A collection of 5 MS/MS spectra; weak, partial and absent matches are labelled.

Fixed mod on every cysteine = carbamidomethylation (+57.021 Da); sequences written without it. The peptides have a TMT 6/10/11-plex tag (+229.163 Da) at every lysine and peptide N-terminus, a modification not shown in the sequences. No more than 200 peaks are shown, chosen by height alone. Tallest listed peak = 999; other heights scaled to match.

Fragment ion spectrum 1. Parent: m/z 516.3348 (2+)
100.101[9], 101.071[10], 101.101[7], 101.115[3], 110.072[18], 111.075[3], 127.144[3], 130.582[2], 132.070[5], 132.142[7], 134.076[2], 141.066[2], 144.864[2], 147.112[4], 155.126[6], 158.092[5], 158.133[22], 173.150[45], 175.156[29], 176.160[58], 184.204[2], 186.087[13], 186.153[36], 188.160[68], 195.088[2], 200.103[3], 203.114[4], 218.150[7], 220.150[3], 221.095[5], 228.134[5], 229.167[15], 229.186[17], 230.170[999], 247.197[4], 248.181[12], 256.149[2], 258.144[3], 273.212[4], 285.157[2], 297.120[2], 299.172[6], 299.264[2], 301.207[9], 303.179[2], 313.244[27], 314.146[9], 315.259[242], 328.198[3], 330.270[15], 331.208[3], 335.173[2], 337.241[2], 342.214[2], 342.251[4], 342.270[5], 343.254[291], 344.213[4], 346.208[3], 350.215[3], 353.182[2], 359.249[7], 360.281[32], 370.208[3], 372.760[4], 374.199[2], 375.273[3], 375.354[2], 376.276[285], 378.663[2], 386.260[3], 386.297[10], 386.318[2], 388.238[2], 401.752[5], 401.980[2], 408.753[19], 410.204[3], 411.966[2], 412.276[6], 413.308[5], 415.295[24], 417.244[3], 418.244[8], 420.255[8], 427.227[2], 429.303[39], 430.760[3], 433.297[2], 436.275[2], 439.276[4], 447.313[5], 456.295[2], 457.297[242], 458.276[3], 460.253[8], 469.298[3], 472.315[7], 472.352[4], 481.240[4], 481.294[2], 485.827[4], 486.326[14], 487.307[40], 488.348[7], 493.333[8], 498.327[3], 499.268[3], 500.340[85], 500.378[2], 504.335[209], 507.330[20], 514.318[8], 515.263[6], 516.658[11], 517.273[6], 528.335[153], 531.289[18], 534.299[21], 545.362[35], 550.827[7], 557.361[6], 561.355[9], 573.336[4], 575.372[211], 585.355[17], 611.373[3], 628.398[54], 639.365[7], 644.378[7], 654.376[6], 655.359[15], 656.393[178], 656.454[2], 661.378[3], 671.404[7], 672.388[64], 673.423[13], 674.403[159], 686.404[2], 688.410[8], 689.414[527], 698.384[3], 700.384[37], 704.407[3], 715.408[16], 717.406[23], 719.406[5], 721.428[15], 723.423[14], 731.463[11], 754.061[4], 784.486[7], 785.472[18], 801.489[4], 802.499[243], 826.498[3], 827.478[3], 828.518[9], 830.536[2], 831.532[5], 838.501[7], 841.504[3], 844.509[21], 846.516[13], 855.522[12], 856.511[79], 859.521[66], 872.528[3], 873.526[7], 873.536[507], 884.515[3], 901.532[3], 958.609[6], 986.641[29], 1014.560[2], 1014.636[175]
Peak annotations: none made
Candidates, best first: no confident match
Measured neutral mass: 1030.655 Da

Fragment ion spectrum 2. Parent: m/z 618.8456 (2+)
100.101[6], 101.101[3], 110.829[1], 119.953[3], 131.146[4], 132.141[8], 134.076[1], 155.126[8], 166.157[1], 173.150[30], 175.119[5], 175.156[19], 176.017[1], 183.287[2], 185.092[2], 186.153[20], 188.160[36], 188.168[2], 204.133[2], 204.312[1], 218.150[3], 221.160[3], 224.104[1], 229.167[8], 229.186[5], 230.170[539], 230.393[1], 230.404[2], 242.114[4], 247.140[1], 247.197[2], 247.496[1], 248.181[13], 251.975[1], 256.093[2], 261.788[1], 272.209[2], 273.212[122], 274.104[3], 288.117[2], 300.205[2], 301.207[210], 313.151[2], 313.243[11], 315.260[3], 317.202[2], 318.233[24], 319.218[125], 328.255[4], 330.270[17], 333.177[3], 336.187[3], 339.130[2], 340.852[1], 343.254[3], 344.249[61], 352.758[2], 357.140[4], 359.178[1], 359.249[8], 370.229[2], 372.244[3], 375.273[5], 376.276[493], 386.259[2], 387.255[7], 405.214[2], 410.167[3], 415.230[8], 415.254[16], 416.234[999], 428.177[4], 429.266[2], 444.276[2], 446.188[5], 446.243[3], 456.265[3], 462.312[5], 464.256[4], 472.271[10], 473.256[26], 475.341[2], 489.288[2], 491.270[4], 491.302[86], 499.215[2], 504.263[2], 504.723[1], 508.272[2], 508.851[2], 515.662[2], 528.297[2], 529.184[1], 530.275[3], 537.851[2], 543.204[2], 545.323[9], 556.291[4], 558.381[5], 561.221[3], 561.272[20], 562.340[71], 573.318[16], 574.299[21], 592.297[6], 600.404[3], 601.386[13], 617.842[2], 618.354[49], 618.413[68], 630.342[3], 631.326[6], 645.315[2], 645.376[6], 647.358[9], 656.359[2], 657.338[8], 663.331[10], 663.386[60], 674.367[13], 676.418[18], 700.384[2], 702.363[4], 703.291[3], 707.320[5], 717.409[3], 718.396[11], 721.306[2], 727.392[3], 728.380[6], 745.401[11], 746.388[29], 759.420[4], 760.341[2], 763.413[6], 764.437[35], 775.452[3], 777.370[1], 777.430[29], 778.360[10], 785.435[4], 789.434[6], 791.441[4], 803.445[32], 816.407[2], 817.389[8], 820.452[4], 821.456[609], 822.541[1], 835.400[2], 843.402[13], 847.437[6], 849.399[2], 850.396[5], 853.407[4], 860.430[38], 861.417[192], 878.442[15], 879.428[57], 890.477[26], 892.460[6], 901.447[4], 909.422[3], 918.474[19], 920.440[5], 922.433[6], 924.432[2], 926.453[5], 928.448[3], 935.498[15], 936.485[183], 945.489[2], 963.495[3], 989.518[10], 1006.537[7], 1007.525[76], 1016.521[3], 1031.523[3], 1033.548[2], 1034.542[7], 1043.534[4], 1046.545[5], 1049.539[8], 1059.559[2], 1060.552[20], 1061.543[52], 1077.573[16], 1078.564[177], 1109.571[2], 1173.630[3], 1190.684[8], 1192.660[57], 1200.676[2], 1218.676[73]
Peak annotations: none made
Candidates, best first: unknown
Measured neutral mass: 1235.677 Da

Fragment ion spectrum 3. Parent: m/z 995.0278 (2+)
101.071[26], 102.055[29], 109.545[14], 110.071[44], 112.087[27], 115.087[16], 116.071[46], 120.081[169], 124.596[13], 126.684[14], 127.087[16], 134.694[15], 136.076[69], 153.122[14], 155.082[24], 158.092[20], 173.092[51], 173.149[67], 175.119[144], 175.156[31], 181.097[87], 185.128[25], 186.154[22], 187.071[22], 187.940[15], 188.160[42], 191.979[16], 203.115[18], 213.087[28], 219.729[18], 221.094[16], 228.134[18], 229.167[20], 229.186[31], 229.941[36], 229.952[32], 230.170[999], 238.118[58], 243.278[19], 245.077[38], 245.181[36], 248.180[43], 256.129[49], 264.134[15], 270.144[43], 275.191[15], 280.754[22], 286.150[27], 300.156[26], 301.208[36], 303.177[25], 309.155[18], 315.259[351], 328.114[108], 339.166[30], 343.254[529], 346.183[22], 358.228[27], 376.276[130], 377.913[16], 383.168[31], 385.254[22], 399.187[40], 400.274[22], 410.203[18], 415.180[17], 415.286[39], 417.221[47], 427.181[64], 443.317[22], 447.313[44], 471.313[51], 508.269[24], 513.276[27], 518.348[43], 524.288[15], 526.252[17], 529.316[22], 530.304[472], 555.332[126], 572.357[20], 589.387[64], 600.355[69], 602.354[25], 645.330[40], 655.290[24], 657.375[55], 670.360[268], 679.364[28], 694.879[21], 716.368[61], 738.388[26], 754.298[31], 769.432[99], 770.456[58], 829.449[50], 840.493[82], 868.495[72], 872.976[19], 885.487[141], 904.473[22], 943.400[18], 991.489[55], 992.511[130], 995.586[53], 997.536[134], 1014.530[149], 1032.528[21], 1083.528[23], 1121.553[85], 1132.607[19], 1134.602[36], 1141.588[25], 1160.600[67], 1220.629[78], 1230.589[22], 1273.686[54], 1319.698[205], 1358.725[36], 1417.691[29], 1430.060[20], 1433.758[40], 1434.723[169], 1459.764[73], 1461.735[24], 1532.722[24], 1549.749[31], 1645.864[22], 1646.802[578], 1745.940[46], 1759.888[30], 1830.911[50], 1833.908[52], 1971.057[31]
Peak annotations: none made
Candidates, best first: no confident match
Measured neutral mass: 1988.041 Da

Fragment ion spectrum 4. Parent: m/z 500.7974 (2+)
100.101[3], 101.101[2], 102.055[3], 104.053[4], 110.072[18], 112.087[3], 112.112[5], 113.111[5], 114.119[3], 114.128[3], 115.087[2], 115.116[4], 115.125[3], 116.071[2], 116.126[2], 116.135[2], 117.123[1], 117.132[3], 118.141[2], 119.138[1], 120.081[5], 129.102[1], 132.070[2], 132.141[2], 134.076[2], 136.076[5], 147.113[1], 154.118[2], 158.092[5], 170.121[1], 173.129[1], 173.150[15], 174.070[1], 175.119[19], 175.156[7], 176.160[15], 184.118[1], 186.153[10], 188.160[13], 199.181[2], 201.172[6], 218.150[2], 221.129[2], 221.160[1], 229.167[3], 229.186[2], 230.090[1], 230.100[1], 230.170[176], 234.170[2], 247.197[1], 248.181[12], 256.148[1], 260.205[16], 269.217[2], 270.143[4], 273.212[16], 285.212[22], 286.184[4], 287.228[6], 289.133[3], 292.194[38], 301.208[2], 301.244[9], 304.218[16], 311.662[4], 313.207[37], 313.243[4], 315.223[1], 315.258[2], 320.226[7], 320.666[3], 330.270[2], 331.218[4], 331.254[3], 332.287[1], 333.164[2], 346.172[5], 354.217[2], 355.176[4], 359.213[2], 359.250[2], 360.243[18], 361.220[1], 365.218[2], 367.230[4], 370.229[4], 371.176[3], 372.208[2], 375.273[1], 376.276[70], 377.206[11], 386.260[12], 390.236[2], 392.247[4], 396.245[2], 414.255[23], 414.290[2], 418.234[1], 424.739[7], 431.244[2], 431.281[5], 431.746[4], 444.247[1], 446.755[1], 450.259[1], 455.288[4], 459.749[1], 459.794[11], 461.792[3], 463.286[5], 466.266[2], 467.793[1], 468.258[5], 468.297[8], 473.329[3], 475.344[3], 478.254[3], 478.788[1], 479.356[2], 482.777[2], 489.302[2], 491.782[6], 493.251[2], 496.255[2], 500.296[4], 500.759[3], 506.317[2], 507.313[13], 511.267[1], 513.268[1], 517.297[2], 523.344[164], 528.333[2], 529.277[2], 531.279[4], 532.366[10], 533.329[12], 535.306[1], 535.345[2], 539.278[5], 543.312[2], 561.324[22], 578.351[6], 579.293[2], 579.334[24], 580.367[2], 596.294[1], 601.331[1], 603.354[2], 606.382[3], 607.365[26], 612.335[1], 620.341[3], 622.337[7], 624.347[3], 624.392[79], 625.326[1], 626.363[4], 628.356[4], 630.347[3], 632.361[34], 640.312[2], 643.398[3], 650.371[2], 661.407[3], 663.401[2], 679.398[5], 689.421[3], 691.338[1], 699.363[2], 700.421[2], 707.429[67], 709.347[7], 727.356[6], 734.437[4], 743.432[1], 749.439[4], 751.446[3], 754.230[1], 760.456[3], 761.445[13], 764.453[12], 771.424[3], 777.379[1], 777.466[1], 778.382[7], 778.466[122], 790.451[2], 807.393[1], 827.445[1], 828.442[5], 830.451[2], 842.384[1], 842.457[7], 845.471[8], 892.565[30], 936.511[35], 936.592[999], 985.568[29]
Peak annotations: none made
Candidates, best first: no confident match
Measured neutral mass: 999.580 Da

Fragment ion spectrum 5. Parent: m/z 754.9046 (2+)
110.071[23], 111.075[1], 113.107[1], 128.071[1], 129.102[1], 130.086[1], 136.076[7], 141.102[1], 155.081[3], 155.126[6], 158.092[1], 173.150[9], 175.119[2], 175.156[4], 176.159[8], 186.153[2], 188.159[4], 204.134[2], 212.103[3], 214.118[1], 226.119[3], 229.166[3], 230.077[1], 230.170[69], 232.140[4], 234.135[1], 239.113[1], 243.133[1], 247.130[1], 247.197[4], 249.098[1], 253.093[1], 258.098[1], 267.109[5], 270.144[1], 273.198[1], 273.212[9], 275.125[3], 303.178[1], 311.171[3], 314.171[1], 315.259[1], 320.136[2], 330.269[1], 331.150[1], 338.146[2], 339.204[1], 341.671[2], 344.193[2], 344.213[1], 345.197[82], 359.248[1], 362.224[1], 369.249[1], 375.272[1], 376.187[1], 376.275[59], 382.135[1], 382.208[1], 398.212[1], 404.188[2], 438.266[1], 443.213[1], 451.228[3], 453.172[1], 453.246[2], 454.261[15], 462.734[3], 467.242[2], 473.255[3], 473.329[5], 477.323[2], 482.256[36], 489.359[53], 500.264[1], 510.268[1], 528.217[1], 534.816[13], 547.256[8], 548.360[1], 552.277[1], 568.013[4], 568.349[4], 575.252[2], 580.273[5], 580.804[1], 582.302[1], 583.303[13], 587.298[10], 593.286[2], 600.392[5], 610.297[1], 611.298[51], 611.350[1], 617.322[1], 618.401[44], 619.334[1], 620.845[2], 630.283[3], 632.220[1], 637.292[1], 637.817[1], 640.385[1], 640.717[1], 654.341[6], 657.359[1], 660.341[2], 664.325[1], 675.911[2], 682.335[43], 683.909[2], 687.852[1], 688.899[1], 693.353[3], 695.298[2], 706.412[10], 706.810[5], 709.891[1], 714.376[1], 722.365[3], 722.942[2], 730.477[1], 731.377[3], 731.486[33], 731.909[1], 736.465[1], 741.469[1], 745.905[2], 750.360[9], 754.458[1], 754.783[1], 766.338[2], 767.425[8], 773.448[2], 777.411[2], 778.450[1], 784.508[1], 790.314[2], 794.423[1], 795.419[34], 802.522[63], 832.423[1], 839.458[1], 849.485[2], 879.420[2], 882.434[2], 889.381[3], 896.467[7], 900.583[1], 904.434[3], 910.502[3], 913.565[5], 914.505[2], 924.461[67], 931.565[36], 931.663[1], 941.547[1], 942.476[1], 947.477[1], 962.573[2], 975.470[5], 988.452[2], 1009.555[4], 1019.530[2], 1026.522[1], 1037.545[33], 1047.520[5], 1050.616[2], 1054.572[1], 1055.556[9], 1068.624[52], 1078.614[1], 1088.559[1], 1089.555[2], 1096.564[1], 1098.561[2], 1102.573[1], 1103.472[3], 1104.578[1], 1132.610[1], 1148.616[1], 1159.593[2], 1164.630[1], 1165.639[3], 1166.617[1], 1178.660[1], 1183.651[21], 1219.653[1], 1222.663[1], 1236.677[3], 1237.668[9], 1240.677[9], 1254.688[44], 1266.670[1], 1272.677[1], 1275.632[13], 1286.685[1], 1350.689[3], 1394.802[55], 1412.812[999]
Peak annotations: none made
Candidates, best first: not identified
Measured neutral mass: 1507.795 Da

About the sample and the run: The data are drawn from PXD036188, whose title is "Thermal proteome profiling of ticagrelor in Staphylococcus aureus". The sample was taken from Staphylococcus aureus. Two-dimensional thermal proteome profiling (temperature and ticagrelor concentration) was used to find proteins whose stability or abundance changes when Staphylococcus aureus lysate or live cells are exposed to the antiplatelet drug ticagrelor. This was part of a study of drug combinations in Gram-positive bacteria, where ticagrelor synergised with cationic antibiotics. The digesting enzyme was trypsin. The data come from Q Exactive.